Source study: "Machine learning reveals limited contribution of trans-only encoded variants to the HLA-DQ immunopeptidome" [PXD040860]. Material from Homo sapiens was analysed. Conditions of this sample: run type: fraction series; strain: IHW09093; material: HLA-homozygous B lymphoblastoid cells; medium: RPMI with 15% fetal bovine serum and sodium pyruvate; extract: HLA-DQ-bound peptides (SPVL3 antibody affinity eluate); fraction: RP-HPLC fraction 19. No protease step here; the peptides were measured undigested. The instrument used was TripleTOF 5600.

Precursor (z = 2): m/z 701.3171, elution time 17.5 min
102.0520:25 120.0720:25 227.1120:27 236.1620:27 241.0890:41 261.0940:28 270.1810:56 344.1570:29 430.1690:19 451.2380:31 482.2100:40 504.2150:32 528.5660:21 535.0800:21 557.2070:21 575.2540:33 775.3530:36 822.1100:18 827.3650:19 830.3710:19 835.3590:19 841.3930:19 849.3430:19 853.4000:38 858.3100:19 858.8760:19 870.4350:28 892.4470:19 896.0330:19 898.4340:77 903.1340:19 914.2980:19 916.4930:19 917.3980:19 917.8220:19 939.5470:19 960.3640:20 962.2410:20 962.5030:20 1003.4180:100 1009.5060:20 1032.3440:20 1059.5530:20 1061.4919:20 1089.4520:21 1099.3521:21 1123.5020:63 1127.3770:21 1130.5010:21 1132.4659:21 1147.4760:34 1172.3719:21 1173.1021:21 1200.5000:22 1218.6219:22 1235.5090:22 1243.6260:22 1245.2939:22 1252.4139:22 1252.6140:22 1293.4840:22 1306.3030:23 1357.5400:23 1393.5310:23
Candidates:
* GVIEPDTDAPQEM - secure
Modifications: none; Theoretical neutral mass: 1400.6130 Da; Mass error: +4.8 ppm; Intensity explained: 30%; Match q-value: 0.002; Neutral mass: 1400.620 Da; Stretches of unproven order: G1-I3, P5-D8, P10-Q11
Fragment annotation:
261.0940  y2-H2O
270.1810  b3
504.2150  y4
575.2540  y5
827.3650  b8
870.4350  a9
898.4340  b9
1003.4180  y9
1123.5020  b11
1132.4659  y10
1235.5090  b12-NH3
1252.6140  b12